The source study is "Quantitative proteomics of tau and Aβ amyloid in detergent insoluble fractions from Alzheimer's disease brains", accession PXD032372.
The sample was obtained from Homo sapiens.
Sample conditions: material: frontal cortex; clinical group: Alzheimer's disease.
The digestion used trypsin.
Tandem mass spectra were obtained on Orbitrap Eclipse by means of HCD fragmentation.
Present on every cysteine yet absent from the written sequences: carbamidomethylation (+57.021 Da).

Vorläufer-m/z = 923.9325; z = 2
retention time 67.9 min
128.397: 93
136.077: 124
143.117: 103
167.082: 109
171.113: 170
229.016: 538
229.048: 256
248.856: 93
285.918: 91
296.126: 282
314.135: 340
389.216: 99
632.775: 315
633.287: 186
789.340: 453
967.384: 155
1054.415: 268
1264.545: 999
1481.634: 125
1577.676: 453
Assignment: GLVPSEPLSTCSDDVDR
Conf.: probable, 90%
Theoretical neutral mass: 1845.8415 Da | Precursor mass error: +4.9 ppm | Cleavages seen: 6 of 16 | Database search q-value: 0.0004 | Protein match: Isoform 12 of Sorbin and SH3 domain-containing protein 1 (SORBS1, Q9BX66-12) | Precursor neutral mass: 1845.850 Da | Order not fixed by the main ion series: G1-L2, P4-E6, P7-L8, T10-D14, V15-R17
Fragment matches:
143.117 a2
171.113 b2
296.126 int(PSE-18)
314.135 int(PSE)
389.216 y3
632.775 y11^2
789.340 y14^2
967.384 y8
1054.415 y9
1264.545 y11
1577.676 y14